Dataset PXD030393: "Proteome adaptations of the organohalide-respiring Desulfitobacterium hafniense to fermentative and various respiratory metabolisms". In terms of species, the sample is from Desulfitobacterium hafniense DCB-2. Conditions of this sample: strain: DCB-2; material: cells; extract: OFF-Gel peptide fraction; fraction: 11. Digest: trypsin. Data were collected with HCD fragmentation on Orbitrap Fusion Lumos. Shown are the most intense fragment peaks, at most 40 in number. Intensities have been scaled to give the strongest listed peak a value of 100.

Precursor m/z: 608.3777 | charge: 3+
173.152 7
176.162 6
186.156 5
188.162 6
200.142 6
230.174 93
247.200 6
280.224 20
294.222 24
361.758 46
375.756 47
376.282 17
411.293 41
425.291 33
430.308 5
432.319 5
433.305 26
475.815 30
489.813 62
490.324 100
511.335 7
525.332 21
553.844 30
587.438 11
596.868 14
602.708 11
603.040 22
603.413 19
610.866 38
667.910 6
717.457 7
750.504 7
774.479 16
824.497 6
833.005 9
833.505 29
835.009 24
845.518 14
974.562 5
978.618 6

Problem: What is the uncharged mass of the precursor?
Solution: 1822.111 Da, from (m/z − 1.00728) × 3.

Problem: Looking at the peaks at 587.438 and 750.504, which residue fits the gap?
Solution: The gap amounts to 163.066; the matching residue is tyrosine (Y) at residue mass 163.063.

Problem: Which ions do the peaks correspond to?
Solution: y1 376.282, y2 433.305, y3 490.324, y4 603.413, y5 717.457, y6 774.479, y7 845.518, y8 974.562, b1 587.438, b1^2 294.222, b2 750.504, b2^2 375.756, b3^2 425.291, b4 978.618, b4^2 489.813, b5^2 525.332, b6^2 553.844, b7^2 610.866, parent-17^3 602.708, cleaved tag 230.174, parent-17^3 M+1 603.040

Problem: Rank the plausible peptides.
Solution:
1. [TMT6plex]-K[TMT6plex]YVEAGNLGGK[TMT6plex], 99%